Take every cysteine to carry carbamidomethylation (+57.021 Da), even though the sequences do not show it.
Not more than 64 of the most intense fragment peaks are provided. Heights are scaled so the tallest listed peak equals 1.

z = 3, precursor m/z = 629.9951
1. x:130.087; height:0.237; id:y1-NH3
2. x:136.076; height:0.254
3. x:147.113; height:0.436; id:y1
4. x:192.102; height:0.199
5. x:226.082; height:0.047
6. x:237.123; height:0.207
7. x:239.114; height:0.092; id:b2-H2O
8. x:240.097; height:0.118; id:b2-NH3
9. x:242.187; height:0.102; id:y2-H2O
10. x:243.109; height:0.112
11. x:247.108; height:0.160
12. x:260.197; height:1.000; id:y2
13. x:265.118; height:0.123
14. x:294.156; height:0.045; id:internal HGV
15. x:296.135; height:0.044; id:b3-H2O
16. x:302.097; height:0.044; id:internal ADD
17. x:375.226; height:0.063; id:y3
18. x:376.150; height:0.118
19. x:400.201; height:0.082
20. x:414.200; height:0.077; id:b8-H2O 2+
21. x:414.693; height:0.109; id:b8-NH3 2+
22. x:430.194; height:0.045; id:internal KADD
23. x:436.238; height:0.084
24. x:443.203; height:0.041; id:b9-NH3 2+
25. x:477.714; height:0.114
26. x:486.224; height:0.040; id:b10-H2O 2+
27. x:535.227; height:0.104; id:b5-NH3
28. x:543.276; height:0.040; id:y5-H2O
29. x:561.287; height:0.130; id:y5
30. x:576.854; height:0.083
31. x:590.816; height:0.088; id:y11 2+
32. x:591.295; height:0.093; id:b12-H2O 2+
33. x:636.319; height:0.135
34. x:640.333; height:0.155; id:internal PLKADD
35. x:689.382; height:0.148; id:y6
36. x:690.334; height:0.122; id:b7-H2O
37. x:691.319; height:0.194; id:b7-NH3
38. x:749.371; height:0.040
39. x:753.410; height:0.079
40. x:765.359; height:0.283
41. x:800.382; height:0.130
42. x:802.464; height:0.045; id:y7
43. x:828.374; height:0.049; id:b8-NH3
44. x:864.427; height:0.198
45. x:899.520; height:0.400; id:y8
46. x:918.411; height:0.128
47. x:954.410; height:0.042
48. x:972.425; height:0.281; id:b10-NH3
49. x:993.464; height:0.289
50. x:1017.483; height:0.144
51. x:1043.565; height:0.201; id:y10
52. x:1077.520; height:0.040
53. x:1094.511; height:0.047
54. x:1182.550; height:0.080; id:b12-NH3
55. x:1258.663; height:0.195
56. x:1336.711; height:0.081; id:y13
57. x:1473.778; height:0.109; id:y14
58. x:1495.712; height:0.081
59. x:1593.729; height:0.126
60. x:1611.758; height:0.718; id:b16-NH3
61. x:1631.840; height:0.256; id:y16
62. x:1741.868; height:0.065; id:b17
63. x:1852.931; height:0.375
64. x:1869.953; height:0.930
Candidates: {"QQGTHGVHGSPLKADDIK": "99%"}
Cleavages seen: 12 of 17
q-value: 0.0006
Source protein: Transketolase (BJF96_g2608, A0A2J8FS45)
Protein positions: 257-274
Protein's organism: Verticillium dahliae
Observed mass: 1886.963 Da
Stretches of unproven order: G3-T4, G6-V7, G9-S10, A14-D15

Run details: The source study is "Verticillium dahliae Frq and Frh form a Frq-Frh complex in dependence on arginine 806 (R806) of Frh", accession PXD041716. The sample was obtained from Verticillium dahliae JR2. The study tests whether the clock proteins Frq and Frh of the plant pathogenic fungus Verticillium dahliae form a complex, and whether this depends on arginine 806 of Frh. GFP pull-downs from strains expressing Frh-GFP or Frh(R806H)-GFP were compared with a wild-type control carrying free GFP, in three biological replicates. Mycelia grown 2 days in simulated xylem medium in light; GFP-trap pull-down; chloroform-methanol extraction; trypsin digestion with RapiGest; StageTip cleanup; LC-MS/MS on Q Exactive HF (HCD); MaxQuant/Perseus label-free analysis. The sample: strain: JR2; material: mycelium; medium: simulated xylem medium; time: 2 days; extract: GFP pull-down eluate. Digestion enzyme: trypsin. Instrument: Q Exactive HF. The software merged each recognised isotope cluster into one peak at charge 1.